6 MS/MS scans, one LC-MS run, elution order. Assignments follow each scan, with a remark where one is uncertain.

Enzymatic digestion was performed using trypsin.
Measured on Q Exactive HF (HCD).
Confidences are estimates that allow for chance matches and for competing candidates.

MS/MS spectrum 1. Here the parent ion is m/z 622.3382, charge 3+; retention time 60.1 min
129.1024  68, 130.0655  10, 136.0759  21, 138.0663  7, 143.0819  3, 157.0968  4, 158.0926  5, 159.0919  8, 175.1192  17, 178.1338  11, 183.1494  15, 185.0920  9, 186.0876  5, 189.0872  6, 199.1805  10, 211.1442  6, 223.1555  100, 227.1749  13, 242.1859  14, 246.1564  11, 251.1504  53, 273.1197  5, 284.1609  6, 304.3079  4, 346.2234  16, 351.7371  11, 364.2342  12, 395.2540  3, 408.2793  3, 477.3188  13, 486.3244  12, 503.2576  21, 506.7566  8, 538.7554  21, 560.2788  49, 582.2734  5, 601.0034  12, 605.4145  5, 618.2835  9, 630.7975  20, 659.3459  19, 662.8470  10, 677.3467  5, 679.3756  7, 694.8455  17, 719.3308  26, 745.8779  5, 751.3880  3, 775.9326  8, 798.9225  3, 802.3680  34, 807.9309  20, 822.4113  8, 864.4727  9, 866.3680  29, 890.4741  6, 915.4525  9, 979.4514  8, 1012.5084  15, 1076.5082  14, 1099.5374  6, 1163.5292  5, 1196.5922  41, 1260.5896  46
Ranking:
- HILLKPSPIM(+15.99)TDQQ(+0.98)AR | 0.55
- HILLKPSPIM(+15.99)TDQ(+0.98)QAR | 0.45
Interpreted peaks for the leading candidate:
  157.0968 int PS-28
  158.0926 y1-17
  175.1192 y1
  183.1494 int PI-28
  185.0920 int PS
  199.1805 int IL-28
  211.1442 int PI
  223.1555 a2
  227.1749 int IL
  242.1859 int LK
  246.1564 y2
  251.1504 b2
  346.2234 b3-18
  351.7371 b6^2+
  364.2342 b3
  395.2540 b7^2+
  477.3188 b4
  503.2576 y4
  506.7566 y9-64^2+
  538.7554 y9^2+
  582.2734 y10^2+
  601.0034 parent-64^3+
  605.4145 b5
  618.2835 y5
  630.7975 y11^2+
  662.8470 y12-64^2+
  694.8455 y12^2+
  719.3308 y6
  751.3880 y13^2+
  775.9326 y14-64^2+
  798.9225 y14-18^2+
  802.3680 y7-64
  807.9309 y14^2+
  864.4727 y15^2+
  866.3680 y7
  915.4525 y8-64
  979.4514 y8
  1012.5084 y9-64
  1076.5082 y9
  1099.5374 y10-64
  1163.5292 y10
  1196.5922 y11-64
  1260.5896 y11

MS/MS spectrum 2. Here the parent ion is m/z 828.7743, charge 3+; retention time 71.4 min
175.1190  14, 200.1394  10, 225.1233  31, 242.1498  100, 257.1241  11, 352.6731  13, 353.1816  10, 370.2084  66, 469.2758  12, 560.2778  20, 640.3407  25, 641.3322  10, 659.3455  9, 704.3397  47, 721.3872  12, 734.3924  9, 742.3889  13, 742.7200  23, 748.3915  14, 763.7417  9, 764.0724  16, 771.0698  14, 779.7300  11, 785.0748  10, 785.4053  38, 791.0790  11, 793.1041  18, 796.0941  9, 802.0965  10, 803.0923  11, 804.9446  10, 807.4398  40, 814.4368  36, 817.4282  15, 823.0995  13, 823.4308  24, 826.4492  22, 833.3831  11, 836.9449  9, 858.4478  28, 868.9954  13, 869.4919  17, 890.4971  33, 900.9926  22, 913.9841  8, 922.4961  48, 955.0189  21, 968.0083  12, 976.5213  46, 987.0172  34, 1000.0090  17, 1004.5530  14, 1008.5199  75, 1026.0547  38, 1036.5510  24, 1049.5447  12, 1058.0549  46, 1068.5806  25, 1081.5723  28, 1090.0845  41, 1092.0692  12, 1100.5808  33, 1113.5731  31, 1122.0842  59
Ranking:
- LQQVGDKPRPK(+43.01)TLFEPGEM(+15.99)VR | 0.20
- LQQVGDK(+43.01)PRPKTLFEPGEM(+15.99)VR | 0.10
- LQQVGDKPRPK(+43.01)TLFEP(+15.99)GEMVR | 0.05
Interpreted peaks for the leading candidate:
  175.1190 y1
  225.1233 b2-17
  242.1498 b2
  257.1241 int QQ
  352.6731 y6^2+
  353.1816 b3-17
  370.2084 b3
  469.2758 b4
  640.3407 y6-64
  704.3397 y6
  748.3915 y19^3+
  791.0790 y20^3+
  807.4398 parent-64^3+
  823.0995 parent-17^3+
  823.4308 parent-17^3+ isotope
  826.4492 y14-64^2+
  833.3831 y7
  858.4478 y14^2+
  890.4971 y15-64^2+
  913.9841 y15-17^2+
  922.4961 y15^2+
  976.5213 y17-64^2+
  1000.0090 y17-17^2+
  1008.5199 y17^2+
  1026.0547 y18-64^2+
  1049.5447 y18-17^2+
  1058.0549 y18^2+
  1090.0845 y19-64^2+
  1113.5731 y19-17^2+
  1122.0842 y19^2+

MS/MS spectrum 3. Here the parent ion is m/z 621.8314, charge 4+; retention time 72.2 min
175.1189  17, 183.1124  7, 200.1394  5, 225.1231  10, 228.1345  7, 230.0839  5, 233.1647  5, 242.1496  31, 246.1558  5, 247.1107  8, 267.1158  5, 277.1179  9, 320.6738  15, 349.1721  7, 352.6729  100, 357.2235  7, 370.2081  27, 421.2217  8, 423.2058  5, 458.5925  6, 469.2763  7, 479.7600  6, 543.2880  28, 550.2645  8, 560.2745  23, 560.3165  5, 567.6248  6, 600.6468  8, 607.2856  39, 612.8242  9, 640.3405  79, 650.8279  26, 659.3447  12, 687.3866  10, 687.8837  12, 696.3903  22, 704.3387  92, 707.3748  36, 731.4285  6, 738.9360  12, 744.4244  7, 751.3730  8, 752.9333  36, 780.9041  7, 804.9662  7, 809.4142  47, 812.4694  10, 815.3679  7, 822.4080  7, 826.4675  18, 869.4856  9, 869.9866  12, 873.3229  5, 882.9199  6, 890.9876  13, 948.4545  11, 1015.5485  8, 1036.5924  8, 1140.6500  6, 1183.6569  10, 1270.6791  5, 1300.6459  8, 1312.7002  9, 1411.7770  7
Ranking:
- LQQVGDKPRPK(+43.01)TLFEPGEM(+15.99)VR | 0.70
- LQQVGDK(+43.01)PRPKTLFEPGEM(+15.99)VR | 0.15
Interpreted peaks for the leading candidate:
  175.1189 y1
  200.1394 int QV-28
  225.1231 b2-17
  228.1345 int QV
  242.1496 b2
  247.1107 int M(+15.99)V
  277.1179 int FE
  320.6738 y6-64^2+
  352.6729 y6^2+
  357.2235 y3-64
  370.2081 b3
  421.2217 y3
  469.2763 b4
  543.2880 y5-64
  550.2645 y4
  560.3165 b10^2+
  607.2856 y5
  640.3405 y6-64
  687.3866 b12-18^2+
  687.8837 b12-17^2+
  696.3903 b12^2+
  704.3387 y6
  744.4244 b13-17^2+
  752.9333 b13^2+
  815.3679 y7-18
  826.4675 b14^2+
  890.9876 b15^2+

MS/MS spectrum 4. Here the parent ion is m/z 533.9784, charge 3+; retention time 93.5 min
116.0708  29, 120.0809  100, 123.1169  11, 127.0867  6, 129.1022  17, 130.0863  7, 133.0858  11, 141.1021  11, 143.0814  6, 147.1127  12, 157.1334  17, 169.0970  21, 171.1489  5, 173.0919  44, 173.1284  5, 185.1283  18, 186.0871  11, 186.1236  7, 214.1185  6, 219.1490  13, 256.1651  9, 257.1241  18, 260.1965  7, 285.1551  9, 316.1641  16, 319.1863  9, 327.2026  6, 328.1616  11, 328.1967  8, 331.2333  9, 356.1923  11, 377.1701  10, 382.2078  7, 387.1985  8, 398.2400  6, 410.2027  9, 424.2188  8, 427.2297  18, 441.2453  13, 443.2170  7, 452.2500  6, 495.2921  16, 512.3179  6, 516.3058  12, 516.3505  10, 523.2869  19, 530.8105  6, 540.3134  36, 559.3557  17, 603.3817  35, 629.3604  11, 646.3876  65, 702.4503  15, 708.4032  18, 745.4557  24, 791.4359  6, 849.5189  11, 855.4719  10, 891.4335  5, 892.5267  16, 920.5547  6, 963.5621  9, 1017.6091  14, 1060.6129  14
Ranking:
- IAAANVPAFVSGK(+43.01)ALK | 0.90
Elemental formula: C73H122N20O20 | Residues the ladder does not order: I1-A2, G12-K13
Interpreted peaks:
  120.0809 imm F
  129.1022 y1-18
  130.0863 y1-17
  141.1021 int PA-28
  143.0814 int AA
  147.1127 y1
  157.1334 a2
  169.0970 int PA
  185.1283 b2
  186.0871 int AN
  186.1236 int NV-28
  214.1185 int NV
  256.1651 b3
  257.1241 int AAN
  260.1965 y2
  285.1551 int ANV
  316.1641 int PAF
  327.2026 b4
  328.1616 int AAAN
  331.2333 y3
  356.1923 int AANV
  382.2078 int ANVP
  387.1985 int SGK(+43.01)A
  424.2188 b5-17
  441.2453 b5
  512.3179 a6
  523.2869 b6-17
  530.8105 y10^2+
  540.3134 b6
  559.3557 y5
  629.3604 y6-17
  646.3876 y6
  708.4032 b8
  745.4557 y7
  855.4719 b9
  892.5267 y8
  963.5621 y9
  1060.6129 y10

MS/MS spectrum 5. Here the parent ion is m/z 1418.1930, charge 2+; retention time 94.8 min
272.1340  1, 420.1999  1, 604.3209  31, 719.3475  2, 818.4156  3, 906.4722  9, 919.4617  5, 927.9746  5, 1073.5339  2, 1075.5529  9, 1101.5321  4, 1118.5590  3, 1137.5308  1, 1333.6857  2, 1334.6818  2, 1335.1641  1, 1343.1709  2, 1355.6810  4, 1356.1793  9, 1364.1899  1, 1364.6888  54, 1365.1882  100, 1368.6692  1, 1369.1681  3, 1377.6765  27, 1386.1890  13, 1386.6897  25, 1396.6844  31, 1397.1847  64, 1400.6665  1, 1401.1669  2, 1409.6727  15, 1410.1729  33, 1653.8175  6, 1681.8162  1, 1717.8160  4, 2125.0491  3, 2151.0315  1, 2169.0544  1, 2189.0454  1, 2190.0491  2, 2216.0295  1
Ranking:
- VM(+15.99)GFIGGTSDRPAPISDK(+43.01)EVDAIMNR | 0.35
Interpreted peaks:
  272.1340 y2-17
  420.1999 y3
  604.3209 y5
  719.3475 y6
  818.4156 y7
  919.4617 y16-17^2+
  927.9746 y16^2+
  1073.5339 b11-64
  1101.5321 y9-17
  1118.5590 y9
  1137.5308 b11
  1386.1890 parent-64^2+
  1386.6897 parent-64^2+ isotope
  1409.6727 parent-17^2+
  1410.1729 parent-17^2+ isotope
  1653.8175 b17-64
  1681.8162 y15-17
  1717.8160 b17

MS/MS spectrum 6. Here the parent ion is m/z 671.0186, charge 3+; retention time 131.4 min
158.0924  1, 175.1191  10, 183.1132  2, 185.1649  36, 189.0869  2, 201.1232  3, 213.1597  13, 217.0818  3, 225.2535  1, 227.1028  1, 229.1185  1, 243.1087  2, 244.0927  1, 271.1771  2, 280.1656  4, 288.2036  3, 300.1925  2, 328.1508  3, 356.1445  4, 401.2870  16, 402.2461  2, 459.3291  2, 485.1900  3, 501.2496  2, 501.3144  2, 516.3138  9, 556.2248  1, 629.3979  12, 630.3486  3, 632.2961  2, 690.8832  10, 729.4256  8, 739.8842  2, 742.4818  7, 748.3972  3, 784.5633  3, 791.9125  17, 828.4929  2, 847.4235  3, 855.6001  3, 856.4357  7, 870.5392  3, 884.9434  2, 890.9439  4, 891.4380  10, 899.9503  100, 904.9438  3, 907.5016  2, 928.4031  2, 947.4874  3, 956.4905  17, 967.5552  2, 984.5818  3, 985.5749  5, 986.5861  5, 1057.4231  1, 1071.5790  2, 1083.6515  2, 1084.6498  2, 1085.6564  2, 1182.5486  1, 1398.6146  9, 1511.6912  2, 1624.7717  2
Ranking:
- VLSESDFQVNQLLDILR, carrying a sodium ion in place of a proton (+21.982 Da) at an undetermined site | 0.90
Interpreted peaks:
  158.0924 y1-17
  175.1191 y1
  183.1132 int LS-18
  185.1649 a2
  189.0869 int SE-28
  201.1232 int LS
  213.1597 b2
  217.0818 int SE
  229.1185 int LD
  243.1087 int NQ
  271.1771 y2-17
  288.2036 y2
  300.1925 b3
  401.2870 y3
  516.3138 y4
  629.3979 y5
  739.8842 y12-17^2+
  742.4818 y6
  748.3972 y12^2+
  791.9125 y13^2+
  847.4235 y14-18^2+
  856.4357 y14^2+
  870.5392 y7
  890.9439 y15-18^2+
  891.4380 y15-17^2+
  899.9503 y15^2+
  928.4031 b8
  947.4874 y16-18^2+
  956.4905 y16^2+
  967.5552 y8-17
  984.5818 y8
  1083.6515 y9
  1084.6498 y9 isotope
  1085.6564 y9 2nd isotope